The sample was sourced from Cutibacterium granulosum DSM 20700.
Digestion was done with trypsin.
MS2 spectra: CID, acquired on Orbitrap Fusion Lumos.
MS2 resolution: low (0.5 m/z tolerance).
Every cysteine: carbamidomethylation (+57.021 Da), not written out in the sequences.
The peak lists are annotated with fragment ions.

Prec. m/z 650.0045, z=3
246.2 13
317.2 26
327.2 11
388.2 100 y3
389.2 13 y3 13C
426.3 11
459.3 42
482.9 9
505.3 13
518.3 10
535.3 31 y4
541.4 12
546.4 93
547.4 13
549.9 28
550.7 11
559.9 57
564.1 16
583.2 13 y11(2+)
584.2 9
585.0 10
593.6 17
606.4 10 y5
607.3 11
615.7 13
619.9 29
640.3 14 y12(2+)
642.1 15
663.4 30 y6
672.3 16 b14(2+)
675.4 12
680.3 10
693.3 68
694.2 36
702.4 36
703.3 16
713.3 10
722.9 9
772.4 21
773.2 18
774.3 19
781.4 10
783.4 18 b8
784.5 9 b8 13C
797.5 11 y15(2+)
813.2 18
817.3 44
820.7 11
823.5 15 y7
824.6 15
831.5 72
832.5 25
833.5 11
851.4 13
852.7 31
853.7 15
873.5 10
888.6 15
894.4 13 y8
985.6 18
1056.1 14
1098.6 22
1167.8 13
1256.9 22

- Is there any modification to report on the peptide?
  None to report.

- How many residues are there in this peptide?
  Residues: 19.

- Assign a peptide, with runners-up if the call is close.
  AALVEEGLSALACGAFNVR (confident, 99%)

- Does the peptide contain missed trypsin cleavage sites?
  No, none.

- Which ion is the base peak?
  Identity of m/z 388.2: y3 - the last 3 residues (NVR), charge 1+.

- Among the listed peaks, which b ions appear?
  b8 and b14.

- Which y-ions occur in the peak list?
  y3, y4, y5, y6, y7, y8, y11, y12 and y15.